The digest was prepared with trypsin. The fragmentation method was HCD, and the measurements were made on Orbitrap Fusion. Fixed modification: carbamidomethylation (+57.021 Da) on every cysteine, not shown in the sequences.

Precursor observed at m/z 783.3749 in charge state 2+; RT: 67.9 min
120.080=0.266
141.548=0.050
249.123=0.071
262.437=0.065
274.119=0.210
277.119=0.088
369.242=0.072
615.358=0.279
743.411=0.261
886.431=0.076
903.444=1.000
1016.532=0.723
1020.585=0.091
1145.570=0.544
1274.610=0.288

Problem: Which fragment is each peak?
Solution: {"120.080": "immonium F", "249.123": "internal-FE-CO", "274.119": "b3-H2O+", "277.119": "internal-FE", "615.358": "y5+", "743.411": "y6+", "886.431": "y7-NH3+", "903.444": "y7+", "1016.532": "y8+", "1145.570": "y9+", "1274.610": "y10+"}

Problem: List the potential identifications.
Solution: GSFEELCQNQVVR (prob. 99%)